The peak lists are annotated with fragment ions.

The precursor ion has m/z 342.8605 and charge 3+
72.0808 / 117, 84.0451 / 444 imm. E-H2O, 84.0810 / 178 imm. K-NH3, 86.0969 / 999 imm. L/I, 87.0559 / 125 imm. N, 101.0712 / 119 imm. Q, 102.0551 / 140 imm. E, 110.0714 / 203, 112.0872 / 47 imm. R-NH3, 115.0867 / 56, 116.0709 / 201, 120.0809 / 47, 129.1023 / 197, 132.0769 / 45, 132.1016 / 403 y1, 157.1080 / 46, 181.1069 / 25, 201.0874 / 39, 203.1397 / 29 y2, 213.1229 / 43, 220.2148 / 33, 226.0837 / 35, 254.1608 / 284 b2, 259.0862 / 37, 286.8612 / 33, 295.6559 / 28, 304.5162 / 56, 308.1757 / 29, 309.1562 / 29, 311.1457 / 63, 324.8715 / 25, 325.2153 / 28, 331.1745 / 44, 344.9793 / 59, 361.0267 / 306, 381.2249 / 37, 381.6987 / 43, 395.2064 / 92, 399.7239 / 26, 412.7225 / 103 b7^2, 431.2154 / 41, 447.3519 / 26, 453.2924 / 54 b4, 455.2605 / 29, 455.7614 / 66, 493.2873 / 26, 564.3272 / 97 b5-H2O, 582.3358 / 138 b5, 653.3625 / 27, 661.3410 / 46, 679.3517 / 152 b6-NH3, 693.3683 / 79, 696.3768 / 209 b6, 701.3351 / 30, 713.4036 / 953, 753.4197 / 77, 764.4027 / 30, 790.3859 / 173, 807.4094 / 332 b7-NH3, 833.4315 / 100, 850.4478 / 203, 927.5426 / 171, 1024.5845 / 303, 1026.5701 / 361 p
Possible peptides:
1. RPKAENQAL | 0.99
PTMs: none
Formula: C43H75N15O14
Intensity explained: 49%
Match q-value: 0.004
From protein: Zinc finger protein 512B (ZNF512B, Q96KM6)
Location: 76-84
Precursor neutral mass: 1025.560 Da

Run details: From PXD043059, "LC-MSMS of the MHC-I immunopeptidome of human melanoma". Source species: Homo sapiens. Conditions of this sample: extract: MHC class I immunoprecipitated peptides. The samples were not digested with a protease. The mass spectrometer was orbitrap.